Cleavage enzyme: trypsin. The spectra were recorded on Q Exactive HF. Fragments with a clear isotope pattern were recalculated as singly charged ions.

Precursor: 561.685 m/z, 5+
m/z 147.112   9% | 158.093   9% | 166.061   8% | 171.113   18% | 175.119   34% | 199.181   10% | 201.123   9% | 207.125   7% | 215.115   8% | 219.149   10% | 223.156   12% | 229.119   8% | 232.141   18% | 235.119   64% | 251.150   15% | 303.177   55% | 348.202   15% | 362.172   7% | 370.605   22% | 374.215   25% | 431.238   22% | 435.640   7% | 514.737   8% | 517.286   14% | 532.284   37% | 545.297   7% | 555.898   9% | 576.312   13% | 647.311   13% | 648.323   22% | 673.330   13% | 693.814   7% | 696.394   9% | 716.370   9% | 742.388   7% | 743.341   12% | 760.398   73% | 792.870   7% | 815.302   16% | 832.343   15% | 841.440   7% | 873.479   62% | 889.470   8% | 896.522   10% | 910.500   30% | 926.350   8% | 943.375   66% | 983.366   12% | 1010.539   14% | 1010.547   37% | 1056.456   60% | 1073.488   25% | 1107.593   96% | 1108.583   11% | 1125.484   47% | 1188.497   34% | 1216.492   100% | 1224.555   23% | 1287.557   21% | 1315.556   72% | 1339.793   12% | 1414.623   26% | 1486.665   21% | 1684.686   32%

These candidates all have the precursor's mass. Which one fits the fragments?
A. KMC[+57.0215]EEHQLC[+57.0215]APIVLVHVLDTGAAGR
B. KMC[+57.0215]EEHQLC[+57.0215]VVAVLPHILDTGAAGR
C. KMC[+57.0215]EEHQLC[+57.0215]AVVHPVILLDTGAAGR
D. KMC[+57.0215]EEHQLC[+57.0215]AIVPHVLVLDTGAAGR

Option B.

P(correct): 0.99
Annotation: 1216.492: b(9) | 1107.593: y(11) | 760.398: y(8) | 1315.556: b(10) | 943.375: b(7) | 235.119: internal PH | 873.479: y(9) | 1056.456: b(8) | 303.177: y(3) | 532.284: y(6) | 1188.497: a(9) | 175.119: y(1) | 1414.623: b(11) | 374.215: y(4) | 431.238: y(5) | 1287.557: a(10) | 232.141: y(2) | 171.113: internal VA | 348.202: internal LPH | 251.150: internal HI | 1010.539: y(10) | 576.312: internal PHILD | 647.311: y(7) | 743.341: b(12)++ | 223.156: internal HI-CO | 201.123: internal LD-CO | 158.093: y(1)-NH3 | 926.350: b(7)-NH3 | 215.115: y(2)-NH3 | 229.119: internal LD | 545.297: y(11)-H2O++ | 207.125: internal PH-CO | 792.870: b(13)++ | 742.388: y(8)-H2O